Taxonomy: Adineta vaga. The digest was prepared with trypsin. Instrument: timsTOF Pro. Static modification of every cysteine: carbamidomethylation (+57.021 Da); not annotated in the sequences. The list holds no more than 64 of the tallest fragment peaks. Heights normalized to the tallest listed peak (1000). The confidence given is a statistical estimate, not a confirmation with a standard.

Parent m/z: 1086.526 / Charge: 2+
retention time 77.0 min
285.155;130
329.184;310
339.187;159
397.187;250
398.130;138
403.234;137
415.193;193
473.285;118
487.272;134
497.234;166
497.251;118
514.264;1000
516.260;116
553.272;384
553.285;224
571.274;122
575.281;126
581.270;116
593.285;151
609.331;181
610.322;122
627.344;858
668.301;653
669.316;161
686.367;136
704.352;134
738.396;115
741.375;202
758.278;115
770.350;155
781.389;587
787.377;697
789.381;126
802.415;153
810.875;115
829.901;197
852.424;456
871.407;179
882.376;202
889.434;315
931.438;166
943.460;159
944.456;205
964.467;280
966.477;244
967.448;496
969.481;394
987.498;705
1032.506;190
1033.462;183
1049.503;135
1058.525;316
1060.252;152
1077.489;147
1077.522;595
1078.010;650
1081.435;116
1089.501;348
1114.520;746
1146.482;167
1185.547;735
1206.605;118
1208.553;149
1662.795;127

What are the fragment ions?
553.272 = y4; 668.301 = y5 +D; 781.389 = y6 +L; 852.424 = y7 +A; 967.448 = y8 +D; 1114.520 = y9 +F; 1185.547 = y10 +A; 593.285 = y10^2; 829.901 = y14^2; 943.460 = y16^2 +QV; 415.193 = b4; 514.264 = b5 +V; 627.344 = b6 +L; 787.377 = b7 +C; 987.498 = b9 +TV; 1058.525 = b10 +A; 1049.503 = y18-17^2; 397.187 = b4-18; 497.234 = b5-17; 609.331 = b6-18; 610.322 = b6-17; 770.350 = b7-17; 871.407 = b8-17; 969.481 = b9-18; 1077.522 = parent-18^2; 1078.010 = parent-17^2; 329.184 = internal TQV

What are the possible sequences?
GQTQVLCTVAFDALDSQYR
Conf.: firm, 99%
Competing matches: nothing close

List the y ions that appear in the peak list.
y4, y5, y6, y7, y8, y9, y10, y14 and y16.

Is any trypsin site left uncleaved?
Missed cleavages: none.

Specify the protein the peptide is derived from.
polyribonucleotide nucleotidyltransferase (XAT740_LOCUS7195, A0A813YIW5, Adineta ricciae), residues 352 to 370; it is shared, with other genes numbering 8.

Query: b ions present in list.
b4, b5, b6, b7, b9 and b10.